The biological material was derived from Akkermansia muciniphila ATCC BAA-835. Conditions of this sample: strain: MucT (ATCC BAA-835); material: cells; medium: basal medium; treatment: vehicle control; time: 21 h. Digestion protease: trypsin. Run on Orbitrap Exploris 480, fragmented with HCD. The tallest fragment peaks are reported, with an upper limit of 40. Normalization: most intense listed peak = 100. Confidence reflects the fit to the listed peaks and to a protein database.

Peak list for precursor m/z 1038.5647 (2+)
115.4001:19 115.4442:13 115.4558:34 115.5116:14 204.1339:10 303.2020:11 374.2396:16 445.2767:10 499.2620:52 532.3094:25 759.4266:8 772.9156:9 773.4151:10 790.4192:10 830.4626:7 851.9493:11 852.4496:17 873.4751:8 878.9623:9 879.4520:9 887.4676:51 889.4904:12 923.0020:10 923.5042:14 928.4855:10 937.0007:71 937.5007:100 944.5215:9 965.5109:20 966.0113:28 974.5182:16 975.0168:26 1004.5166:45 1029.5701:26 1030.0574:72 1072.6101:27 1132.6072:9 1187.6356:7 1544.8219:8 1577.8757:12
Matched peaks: 204.13: y2; 303.20: y3; 374.24: y4; 445.28: y5; 499.26: b5; 532.31: y6; 759.43: y8; 772.92: b14^2+; 773.42: b14^2+ isotope; 790.42: b7; 830.46: y9; 851.95: b16^2+; 852.45: b16^2+ isotope; 878.96: b17-NH3^2+; 887.47: b17^2+; 889.49: b8; 928.49: b18-NH3^2+; 937.00: b18^2+; 937.50: b18^2+ isotope; 944.52: y10; 965.51: b19^2+; 966.01: y18-NH3^2+; 1004.52: b9; 1029.57: prec-H2O^2+; 1030.06: prec-NH3^2+; 1072.61: y11; 1132.61: b10; 1187.64: y12; 1544.82: b14; 1577.88: y15
Likeliest peptide: AGRVDYKVDKNANISAAVGK [confident]
Share of listed intensity explained: 82% | Cleavages seen: 13 of 19 | Protein's organism: Akkermansia muciniphila